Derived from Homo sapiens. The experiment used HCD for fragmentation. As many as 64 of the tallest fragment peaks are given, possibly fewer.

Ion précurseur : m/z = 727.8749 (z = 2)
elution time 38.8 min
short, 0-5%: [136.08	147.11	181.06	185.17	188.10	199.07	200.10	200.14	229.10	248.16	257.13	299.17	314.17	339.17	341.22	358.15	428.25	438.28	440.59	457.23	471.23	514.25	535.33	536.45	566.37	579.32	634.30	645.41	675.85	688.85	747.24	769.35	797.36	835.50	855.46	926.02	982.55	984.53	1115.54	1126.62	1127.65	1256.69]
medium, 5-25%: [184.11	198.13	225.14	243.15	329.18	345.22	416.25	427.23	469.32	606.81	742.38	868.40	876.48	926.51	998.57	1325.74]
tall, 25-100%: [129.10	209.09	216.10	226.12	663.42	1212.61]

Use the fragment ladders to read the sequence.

The uncharged mass of the precursor at m/z 727.8749 (2+) is 1453.735 Da.

From the C-terminus, the y series, with water plus one proton (19.018) as its origin:
y1 147.11: +128.09 = K
y2 248.16: +101.05 = T
y3 345.22: +97.06 = P
y4 416.25: +71.03 = A
y5 579.32: +163.07 = Y
y6 742.38: +163.06 = Y
y7 855.46: +113.08 = L/I
y9 1115.54: +260.08 = a gap consistent with E + M
y10 1212.61: +97.07 = P
The whole peptide (MH+) lies 242.13 above the last y ion, matching a gap consistent with E + L/I, or K + N

Together the steps give <242.13>P<260.08>LYYAPTK, with each open stretch written as its mass. L stands for leucine or isoleucine, which have the same mass.

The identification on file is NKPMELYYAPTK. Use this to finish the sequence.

NK weighs 242.138, for the gap of 242.13.
ME weighs 260.083, for the gap of 260.08.
Whole peptide: calculated 1453.728 Da, measured 1453.735.

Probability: 99%
Peak labels: 147.11 (y1), 248.16 (y2), 345.22 (y3), 416.25 (y4), 579.32 (y5), 742.38 (y6), 855.46 (y7), 984.53 (y8), 1115.54 (y9), 1212.61 (y10), 606.81 (y10(2+)), 243.15 (b2), 129.10 (y1-H2O), 225.14 (b2-H2O), 226.12 (b2-NH3), 358.15 (int. PME), 471.23 (int. PMEL), 634.30 (int. PMELY), 797.36 (int. PMELYY), 136.08 (imm Y)
Likely interfering peptide: SQLVAQQVAQQYATPPPPKK (3+, m/z 727.07): 216.10 (b2), 329.18 (b3), 469.32 (y4), 566.37 (y5), 663.42 (y6), 835.50 (y8)